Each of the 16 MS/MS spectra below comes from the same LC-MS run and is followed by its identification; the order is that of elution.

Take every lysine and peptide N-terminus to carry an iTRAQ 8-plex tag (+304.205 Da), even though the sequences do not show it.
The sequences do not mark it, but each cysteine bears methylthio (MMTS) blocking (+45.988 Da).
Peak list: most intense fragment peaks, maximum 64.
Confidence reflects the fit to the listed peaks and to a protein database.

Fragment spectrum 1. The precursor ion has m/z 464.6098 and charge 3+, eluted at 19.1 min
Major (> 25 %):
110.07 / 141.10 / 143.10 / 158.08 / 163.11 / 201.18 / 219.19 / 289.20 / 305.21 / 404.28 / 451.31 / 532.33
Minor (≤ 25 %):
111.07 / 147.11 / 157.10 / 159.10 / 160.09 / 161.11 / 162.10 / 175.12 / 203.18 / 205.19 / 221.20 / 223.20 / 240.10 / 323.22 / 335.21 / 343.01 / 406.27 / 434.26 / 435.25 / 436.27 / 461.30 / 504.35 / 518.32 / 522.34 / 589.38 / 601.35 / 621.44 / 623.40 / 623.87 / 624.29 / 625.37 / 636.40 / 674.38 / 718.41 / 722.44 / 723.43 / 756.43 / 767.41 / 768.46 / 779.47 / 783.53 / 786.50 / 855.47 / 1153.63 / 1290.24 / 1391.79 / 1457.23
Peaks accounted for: y1+ = 451.31; y2+ = 522.34; y3+ = 636.40; y4+ = 723.43; b1+ = 404.28; b2+ = 532.33; b3++ = 335.21; b4+ = 756.43; a2+ = 504.35; H immonium = 110.07; tag ion = 305.21; H immonium iso1 = 111.07
Suggested sequence: VQHSNAK [0.99]

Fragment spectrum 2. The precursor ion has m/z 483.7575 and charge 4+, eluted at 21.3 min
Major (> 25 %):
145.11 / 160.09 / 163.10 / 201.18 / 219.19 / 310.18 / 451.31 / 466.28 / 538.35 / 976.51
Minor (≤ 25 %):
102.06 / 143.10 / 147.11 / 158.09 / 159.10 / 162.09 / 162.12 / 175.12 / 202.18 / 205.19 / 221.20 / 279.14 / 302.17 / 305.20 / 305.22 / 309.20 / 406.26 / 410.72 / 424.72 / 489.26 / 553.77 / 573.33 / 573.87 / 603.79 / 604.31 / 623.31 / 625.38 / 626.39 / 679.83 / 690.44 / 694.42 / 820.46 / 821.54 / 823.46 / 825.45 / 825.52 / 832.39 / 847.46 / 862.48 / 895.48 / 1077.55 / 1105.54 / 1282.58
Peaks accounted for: y1+ = 451.31; y2+ = 538.35; y3+ = 625.38; b4++ = 424.72; b5+ = 976.51; b6+ = 1105.54; b7++ = 603.79; b2-NH3+ = 573.33; a1+ = 406.26; a6+ = 1077.55; E immonium = 102.06
Suggested sequence: EREEQETTSSK [0.99]

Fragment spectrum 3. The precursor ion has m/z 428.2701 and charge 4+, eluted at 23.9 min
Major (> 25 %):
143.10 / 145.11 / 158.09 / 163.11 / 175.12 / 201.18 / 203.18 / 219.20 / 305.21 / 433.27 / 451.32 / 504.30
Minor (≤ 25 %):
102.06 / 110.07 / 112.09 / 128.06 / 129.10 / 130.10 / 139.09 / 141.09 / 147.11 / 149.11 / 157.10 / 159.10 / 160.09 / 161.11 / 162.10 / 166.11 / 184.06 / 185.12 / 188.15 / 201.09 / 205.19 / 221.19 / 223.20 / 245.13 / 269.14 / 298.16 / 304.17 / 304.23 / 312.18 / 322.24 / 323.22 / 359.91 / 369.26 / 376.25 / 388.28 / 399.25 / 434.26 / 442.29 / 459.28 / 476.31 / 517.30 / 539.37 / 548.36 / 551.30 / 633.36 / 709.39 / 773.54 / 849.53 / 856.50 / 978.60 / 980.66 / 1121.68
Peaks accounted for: y1+ = 451.32; y3+ = 980.66; y4++ = 539.37; y4+++ = 359.91; b1+ = 433.27; b2+ = 504.30; b3+ = 633.36; a2+ = 476.31; E immonium = 102.06; tag ion = 305.21
Suggested sequence: QAEPPKK [0.95]

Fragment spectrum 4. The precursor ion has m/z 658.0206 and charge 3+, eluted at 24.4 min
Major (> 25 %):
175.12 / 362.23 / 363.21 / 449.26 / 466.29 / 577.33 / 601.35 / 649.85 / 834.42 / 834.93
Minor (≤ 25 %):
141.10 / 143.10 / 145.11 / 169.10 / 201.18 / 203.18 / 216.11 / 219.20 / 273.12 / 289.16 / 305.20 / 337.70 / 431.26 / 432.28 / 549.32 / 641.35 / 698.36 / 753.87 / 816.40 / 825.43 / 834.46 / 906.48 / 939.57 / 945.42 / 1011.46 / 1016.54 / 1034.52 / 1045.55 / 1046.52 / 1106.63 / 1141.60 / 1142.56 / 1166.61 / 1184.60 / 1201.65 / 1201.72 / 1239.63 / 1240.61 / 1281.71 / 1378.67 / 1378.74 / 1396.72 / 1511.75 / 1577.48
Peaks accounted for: y1+ = 175.12; y11+ = 1201.65; y12++ = 649.85; y13++ = 698.36; b1+ = 362.23; b2+ = 449.26; b3+ = 577.33; y5-NH3+ = 601.35; y11-NH3+ = 1184.60; b2-H2O+ = 431.26; b13-NH3+ = 1511.75; a3+ = 549.32; PA internal = 169.10
Suggested sequence: GSQPPPAAESQSSLRR [0.90]

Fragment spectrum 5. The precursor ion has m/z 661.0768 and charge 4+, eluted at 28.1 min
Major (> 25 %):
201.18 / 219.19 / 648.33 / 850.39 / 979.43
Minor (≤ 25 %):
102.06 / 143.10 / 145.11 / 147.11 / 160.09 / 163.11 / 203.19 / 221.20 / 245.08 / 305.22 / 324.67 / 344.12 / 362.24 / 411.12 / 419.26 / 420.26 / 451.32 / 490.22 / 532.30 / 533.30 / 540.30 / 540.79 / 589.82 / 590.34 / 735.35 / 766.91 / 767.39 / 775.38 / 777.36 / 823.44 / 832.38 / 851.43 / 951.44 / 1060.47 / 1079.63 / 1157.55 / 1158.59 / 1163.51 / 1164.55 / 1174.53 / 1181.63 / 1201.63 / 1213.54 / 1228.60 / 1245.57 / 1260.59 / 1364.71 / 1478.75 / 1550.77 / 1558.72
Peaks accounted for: y1+ = 451.32; y7++ = 540.30; y8++ = 589.82; y10+ = 1364.71; y11+ = 1478.75; b1+ = 362.24; b3+ = 533.30; b4+ = 648.33; b6+ = 850.39; b7+ = 979.43; b6-H2O+ = 832.38; a7+ = 951.44; DE internal = 245.08
Suggested sequence: GGNDSDELANGEVGGDRNEK [0.99]

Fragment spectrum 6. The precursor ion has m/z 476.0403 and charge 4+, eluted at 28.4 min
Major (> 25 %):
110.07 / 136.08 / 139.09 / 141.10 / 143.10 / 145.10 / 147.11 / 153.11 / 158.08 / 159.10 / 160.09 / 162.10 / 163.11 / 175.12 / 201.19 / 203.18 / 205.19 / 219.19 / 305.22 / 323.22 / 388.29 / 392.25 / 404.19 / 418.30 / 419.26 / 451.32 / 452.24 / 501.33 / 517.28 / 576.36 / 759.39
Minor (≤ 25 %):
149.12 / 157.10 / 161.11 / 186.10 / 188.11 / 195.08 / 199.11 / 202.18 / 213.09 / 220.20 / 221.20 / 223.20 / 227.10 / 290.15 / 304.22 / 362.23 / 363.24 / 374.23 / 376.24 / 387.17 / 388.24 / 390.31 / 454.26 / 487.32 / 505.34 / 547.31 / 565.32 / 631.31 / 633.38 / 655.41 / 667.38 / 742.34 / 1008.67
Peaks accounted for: y1+ = 451.32; b1+ = 392.25; b2+ = 505.34; b3+ = 576.36; b4+ = 1008.67; b2-H2O+ = 487.32; tag ion = 305.22
Suggested sequence: SLAKPETDK [0.90]

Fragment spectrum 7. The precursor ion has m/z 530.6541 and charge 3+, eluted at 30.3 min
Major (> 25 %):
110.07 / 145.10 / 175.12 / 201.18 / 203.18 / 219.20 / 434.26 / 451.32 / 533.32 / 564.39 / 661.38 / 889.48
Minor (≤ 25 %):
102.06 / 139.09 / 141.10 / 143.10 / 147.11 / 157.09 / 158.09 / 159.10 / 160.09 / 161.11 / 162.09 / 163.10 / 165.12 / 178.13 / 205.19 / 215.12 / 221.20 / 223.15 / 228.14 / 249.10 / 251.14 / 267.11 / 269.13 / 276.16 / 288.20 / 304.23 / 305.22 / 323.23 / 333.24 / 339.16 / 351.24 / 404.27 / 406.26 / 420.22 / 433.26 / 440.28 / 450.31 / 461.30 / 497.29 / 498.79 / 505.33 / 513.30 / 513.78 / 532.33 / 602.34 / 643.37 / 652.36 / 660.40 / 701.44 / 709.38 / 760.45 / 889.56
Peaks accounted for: y1+ = 451.32; y2+ = 564.39; y3++ = 351.24; b1+ = 434.26; b2+ = 533.32; b3+ = 661.38; b4+ = 760.45; b5+ = 889.48; b6++ = 513.78; b3-H2O+ = 643.37; a1+ = 406.26; a2+ = 505.33; E immonium = 102.06; H immonium = 110.07
Suggested sequence: EVQVEHIK [0.99]

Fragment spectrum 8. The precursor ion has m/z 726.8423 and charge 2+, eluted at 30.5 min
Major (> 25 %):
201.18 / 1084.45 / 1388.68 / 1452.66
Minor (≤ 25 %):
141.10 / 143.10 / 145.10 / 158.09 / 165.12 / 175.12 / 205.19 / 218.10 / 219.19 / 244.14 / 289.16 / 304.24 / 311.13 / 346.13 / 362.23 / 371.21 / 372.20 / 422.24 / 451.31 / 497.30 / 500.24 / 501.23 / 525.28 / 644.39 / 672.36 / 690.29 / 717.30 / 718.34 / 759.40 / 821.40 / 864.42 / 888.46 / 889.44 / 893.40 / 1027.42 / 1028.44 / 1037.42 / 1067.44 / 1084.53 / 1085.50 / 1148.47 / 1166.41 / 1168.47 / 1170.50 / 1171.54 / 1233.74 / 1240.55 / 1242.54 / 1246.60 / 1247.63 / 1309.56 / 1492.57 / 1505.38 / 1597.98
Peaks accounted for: y1+ = 175.12; y2+ = 289.16; b1+ = 362.23; b3+ = 672.36; b4+ = 759.40; y3-CH4SO+ = 372.20; a2+ = 497.30; p+ = 1452.66
Suggested sequence: GYFSEEM[+15.9949]NR [0.90]

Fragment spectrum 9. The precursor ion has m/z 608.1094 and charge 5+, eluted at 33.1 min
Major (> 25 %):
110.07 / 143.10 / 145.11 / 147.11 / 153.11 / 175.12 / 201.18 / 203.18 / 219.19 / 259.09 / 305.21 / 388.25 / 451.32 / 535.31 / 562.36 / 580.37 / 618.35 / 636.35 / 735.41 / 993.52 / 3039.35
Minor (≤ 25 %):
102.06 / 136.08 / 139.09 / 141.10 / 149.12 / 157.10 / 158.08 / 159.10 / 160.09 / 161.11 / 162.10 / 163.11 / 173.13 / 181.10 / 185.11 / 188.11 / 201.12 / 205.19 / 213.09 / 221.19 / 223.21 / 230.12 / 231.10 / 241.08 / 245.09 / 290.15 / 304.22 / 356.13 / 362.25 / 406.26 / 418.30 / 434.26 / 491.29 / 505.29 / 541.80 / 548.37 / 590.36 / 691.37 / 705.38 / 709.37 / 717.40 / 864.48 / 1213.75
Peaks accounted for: y1+ = 451.32; y2+ = 580.37; b1+ = 406.26; b2+ = 535.31; b3+ = 636.35; b5+ = 864.48; b6+ = 993.52; y2-H2O+ = 562.36; b3-H2O+ = 618.35; E immonium = 102.06
Suggested sequence: TETVEEPM[+15.9949]EEEEAAKEEK [0.90]

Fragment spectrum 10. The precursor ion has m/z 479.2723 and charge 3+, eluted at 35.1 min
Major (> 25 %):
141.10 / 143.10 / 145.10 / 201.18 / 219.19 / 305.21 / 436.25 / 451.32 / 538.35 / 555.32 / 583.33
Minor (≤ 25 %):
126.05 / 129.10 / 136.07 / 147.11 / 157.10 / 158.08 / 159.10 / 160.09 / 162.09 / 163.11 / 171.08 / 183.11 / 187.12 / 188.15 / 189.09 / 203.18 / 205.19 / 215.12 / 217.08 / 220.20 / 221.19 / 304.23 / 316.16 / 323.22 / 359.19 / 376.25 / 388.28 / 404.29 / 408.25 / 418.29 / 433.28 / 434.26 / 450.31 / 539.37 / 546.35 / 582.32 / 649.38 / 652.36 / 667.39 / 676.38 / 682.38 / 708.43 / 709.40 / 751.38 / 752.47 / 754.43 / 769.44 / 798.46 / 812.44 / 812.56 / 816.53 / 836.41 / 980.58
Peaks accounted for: y1+ = 451.32; y2+ = 538.35; y3+ = 667.39; y4+ = 754.43; b1+ = 436.25; b2+ = 583.33; b3+ = 682.38; y3-H2O+ = 649.38; a1+ = 408.25; a2+ = 555.32
Suggested sequence: MFVSESK [0.99]

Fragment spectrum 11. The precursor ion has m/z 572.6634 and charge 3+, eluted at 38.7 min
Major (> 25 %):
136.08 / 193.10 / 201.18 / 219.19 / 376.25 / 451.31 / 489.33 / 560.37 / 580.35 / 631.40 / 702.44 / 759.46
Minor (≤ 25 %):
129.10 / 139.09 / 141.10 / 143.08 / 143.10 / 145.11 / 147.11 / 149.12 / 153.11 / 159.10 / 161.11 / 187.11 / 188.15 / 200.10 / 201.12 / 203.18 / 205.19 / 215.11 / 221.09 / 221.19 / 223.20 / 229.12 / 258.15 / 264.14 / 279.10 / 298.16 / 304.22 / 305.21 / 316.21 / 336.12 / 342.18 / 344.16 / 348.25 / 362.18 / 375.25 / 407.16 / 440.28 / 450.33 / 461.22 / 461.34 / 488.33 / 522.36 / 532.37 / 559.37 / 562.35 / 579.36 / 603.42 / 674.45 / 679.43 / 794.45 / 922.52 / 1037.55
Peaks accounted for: y1+ = 451.31; y2+ = 580.35; y3+ = 679.43; y4+ = 794.45; b1+ = 376.25; b2+ = 489.33; b3+ = 560.37; b4+ = 631.40; b5+ = 702.44; b6+ = 759.46; b7+ = 922.52; b8+ = 1037.55; y2-H2O+ = 562.35; a1+ = 348.25; a2+ = 461.34; a3+ = 532.37; a5+ = 674.45; GY-CO internal = 193.10; AAG internal = 200.10; GY internal = 221.09; AGYD internal = 407.16; Y immonium = 136.08; tag ion = 305.21
Suggested sequence: ALAAAGYDVEK [0.99]

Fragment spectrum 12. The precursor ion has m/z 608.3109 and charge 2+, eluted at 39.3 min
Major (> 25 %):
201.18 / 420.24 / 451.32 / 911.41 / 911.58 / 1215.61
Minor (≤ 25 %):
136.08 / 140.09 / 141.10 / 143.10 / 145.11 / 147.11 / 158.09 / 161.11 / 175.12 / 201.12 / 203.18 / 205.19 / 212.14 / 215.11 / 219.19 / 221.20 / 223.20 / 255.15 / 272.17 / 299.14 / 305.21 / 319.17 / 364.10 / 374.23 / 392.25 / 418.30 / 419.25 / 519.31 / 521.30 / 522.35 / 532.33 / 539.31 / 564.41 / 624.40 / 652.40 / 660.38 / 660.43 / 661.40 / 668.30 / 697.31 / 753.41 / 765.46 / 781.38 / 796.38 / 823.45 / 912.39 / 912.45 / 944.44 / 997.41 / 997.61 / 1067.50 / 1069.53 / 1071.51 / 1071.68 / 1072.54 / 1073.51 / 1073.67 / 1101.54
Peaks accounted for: y1+ = 175.12; y2+ = 272.17; y5+ = 697.31; y6+ = 796.38; b1+ = 420.24; b2+ = 519.31; b3+ = 668.30; b4+ = 781.38; b5+ = 944.44; y1-NH3+ = 158.09; y2-NH3+ = 255.15; a1+ = 392.25; p+ = 1215.61; Y immonium = 136.08; tag ion = 305.21
Suggested sequence: DVCLYPR [0.98]

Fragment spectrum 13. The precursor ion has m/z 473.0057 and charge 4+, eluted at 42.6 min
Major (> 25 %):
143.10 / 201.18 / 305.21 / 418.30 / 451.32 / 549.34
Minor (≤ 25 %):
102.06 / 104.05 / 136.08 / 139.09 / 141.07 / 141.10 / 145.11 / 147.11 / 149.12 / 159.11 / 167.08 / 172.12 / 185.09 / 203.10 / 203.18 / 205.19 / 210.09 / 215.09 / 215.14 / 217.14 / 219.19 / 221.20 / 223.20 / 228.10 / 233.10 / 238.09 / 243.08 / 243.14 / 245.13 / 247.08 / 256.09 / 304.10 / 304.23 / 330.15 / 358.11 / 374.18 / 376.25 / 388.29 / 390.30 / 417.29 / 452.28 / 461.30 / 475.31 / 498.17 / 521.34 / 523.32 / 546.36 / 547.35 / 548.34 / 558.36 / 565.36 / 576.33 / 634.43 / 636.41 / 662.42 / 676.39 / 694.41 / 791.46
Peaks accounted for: y1+ = 451.32; y2+ = 565.36; y3+ = 694.41; b1+ = 418.30; b2+ = 549.34; b3+ = 662.42; b4+ = 791.46; y2-H2O+ = 547.35; y2-NH3+ = 548.34; y3-H2O+ = 676.39; a1+ = 390.30; a2+ = 521.34; a3+ = 634.43; IE-CO internal = 215.14; MI-CO internal = 217.14; IE internal = 243.14; MI internal = 245.13; MDG internal = 304.10; E immonium = 102.06; M immonium = 104.05; tag ion = 305.21
Suggested sequence: LMIEMDGTENK [0.99]

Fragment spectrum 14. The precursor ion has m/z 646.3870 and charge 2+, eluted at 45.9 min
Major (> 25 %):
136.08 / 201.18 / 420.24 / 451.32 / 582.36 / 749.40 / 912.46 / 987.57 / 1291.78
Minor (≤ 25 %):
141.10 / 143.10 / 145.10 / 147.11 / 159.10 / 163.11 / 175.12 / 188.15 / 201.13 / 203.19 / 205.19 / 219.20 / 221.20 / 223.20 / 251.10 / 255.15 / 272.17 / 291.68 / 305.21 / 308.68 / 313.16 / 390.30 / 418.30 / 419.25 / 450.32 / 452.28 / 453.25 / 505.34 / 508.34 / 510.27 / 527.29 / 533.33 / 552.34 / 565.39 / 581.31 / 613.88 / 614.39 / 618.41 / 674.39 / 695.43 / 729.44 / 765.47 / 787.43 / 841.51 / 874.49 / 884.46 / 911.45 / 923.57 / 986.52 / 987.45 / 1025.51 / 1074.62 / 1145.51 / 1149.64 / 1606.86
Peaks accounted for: y1+ = 175.12; y2+ = 272.17; y5+ = 527.29; y7+ = 787.43; y8+ = 874.49; b1+ = 418.30; b2+ = 505.34; b3+ = 618.41; b4+ = 765.47; y2-NH3+ = 255.15; y5-NH3+ = 510.27; a1+ = 390.30; tag ion = 305.21
Suggested sequence: LSLFPASPR [0.90]

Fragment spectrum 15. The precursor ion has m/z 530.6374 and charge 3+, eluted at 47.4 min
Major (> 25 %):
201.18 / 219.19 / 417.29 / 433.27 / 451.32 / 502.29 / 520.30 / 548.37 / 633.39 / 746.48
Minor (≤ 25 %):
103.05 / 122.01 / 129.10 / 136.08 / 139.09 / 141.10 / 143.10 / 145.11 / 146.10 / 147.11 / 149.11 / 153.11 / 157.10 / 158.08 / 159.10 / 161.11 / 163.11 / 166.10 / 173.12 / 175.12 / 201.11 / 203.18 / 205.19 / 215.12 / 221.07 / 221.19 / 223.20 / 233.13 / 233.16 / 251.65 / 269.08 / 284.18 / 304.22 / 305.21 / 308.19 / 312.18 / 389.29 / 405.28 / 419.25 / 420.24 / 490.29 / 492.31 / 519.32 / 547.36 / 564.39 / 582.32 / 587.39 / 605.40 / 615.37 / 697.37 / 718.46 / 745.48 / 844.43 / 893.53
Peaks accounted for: y1+ = 451.32; y2+ = 548.37; y3+ = 697.37; y4+ = 844.43; b1+ = 433.27; b2+ = 520.30; b3+ = 633.39; b4+ = 746.48; b5+ = 893.53; b2-H2O+ = 502.29; b3-H2O+ = 615.37; a1+ = 405.28; a2+ = 492.31; a3+ = 605.40; tag ion = 305.21
Suggested sequence: QSLLFCPK [0.99]

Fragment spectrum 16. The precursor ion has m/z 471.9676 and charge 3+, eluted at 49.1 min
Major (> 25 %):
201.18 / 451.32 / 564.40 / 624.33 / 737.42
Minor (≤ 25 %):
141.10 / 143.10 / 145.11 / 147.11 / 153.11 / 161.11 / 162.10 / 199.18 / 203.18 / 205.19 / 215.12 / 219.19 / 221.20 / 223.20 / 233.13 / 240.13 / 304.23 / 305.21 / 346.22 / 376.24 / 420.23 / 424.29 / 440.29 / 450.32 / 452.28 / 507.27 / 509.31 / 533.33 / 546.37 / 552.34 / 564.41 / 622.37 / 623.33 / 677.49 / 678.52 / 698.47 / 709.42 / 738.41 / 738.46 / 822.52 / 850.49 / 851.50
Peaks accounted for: y1+ = 451.32; y2+ = 564.40; y3+ = 677.49; b1+ = 452.28; b2+ = 509.31; b3+ = 624.33; b4+ = 737.42; b5+ = 850.49; a1+ = 424.29; a4+ = 709.42
Suggested sequence: FGDLILK [0.98]

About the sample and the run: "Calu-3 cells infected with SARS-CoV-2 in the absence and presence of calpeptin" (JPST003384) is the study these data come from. Sample source (organism): Homo sapiens. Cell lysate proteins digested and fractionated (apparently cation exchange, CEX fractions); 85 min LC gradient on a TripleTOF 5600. Experimental condition: strain: Calu-3; material: cells. The digestion used trypsin. The spectra were recorded on TripleTOF 5600.